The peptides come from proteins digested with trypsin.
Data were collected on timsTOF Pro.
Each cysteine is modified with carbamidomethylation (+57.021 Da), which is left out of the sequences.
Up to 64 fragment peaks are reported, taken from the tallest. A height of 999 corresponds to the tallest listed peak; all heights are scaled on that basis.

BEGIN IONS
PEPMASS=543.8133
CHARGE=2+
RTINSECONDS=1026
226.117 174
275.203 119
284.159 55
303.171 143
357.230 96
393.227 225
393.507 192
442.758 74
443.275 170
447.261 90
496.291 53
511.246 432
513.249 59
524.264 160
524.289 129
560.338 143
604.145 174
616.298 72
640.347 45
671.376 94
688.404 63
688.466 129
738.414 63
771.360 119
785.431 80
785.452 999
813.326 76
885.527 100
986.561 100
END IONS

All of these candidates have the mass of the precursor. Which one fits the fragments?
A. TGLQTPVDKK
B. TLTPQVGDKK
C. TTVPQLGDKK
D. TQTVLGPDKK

Option C. Per candidate, the matched b and y ions number 1 for A, 2 for B, 7 for C and 1 for D.

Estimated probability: 0.99
Peak labels:
226.12  internal-PQ
275.20  y2
284.16  b3-H2O
393.23  y7²⁺
442.76  y8²⁺
447.26  y4
511.25  internal-PQLGD
560.34  y5
671.38  y6-NH3
688.40  y6
785.45  y7